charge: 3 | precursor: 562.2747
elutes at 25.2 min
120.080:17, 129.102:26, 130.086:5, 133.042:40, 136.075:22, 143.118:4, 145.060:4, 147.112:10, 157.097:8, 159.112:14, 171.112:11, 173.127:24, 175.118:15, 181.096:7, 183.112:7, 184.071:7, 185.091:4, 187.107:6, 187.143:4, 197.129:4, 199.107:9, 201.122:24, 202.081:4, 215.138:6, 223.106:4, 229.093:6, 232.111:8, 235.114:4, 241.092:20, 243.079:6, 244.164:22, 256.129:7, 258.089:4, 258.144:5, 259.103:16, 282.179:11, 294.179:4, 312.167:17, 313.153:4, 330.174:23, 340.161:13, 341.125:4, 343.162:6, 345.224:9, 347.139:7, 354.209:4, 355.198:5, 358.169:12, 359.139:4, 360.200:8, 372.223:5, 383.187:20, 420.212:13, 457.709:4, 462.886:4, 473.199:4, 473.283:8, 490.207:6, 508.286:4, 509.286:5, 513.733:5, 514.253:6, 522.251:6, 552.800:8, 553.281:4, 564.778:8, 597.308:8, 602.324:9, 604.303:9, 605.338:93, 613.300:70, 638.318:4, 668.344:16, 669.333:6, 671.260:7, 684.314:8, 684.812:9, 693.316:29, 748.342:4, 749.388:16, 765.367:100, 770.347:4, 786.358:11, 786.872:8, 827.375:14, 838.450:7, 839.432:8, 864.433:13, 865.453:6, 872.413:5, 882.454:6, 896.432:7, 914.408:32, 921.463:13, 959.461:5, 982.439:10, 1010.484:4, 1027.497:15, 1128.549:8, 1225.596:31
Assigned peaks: y1-H2O 129.102; y1-NH3 130.086; imm(C(cam)) 133.042; y1 147.112; a2 173.127; b2-H2O 183.112; b2 201.122; y2 244.164; int. LSG 258.144; b3-H2O 282.179; int. C(cam)PT-H2O 341.125; int. SVC(cam) 347.139; y3-H2O 354.209; y3-NH3 355.198; int. C(cam)PT 359.139; y3 372.223; y8²⁺ 457.709; y4 509.286; y9²⁺ 514.253; y10²⁺ 564.778; y11-H2O²⁺ 604.303; y11²⁺ 613.300; y12-H2O²⁺ 684.314; y12-NH3²⁺ 684.812; y12²⁺ 693.316; y6 770.347; y14²⁺ 786.358; y7 827.375; y8 914.408; y9-NH3 1010.484; y9 1027.497; y10 1128.549; y11 1225.596
Proposed sequence: ISVC(cam)PTLSGTC(cam)HQPK
Reliability: 99%
Elemental formula: C70H117N21O23S2
Calculated mass: 1683.8073 Da
Precursor mass error: -3.0 ppm
Protein match: ZP domain-containing protein (cutl-16, Q09586)
Residues: 250-264
Protein's organism: Caenorhabditis elegans
Measured neutral mass: 1683.802 Da

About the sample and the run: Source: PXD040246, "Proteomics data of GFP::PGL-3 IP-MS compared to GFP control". The sample was taken from Caenorhabditis elegans. The sample: material: embryos; treatment: heat stress (26 °C); extract: GFP-Trap immunoprecipitation. enzyme=trypsin. Tandem mass spectra were obtained on Orbitrap Exploris 480 by means of HCD fragmentation.